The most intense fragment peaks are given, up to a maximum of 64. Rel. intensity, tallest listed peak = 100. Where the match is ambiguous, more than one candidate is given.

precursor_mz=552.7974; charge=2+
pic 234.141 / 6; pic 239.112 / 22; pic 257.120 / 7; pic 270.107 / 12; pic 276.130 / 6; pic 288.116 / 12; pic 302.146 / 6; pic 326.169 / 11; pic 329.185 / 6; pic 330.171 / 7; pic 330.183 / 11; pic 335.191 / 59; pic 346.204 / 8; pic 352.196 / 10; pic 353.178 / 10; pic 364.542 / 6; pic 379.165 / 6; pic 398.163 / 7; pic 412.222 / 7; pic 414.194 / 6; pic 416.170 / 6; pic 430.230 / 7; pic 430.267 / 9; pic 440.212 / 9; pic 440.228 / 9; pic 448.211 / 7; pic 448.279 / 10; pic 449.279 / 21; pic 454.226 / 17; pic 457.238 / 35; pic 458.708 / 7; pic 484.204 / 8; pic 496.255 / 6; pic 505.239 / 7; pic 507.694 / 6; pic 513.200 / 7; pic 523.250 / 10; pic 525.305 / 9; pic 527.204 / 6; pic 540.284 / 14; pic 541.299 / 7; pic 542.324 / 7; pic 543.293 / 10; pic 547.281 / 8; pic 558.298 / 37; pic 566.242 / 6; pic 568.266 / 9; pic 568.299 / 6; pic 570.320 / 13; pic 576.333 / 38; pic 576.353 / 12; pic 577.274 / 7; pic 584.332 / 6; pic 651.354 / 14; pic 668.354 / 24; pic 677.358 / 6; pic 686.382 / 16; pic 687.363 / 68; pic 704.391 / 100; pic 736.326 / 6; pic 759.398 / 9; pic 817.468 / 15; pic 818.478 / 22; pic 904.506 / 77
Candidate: AESLQQITSK [confident]
PTMs: none; Precursor error: -1.8 ppm; Backbone bonds with an ion: 7 of 9; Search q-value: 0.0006; Measured neutral mass: 1103.580 Da; Order not fixed by the main ion series: A1-E2, S9-K10
Fragment annotation:
- 704.391: y6
- 904.506: y8
- 687.363: y6-NH3
- 335.191: y3
- 576.333: y5
- 457.238: int. SLQQ
- 686.382: y6-H2O
- 817.468: y7
- 288.116: b3
- 270.107: b3-H2O
- 448.279: y4
- 430.267: y4-H2O
- 430.230: int. QITS
- 234.141: y2

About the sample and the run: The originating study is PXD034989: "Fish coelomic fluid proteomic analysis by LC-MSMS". Digested with trypsin. The instrument was timsTOF Pro.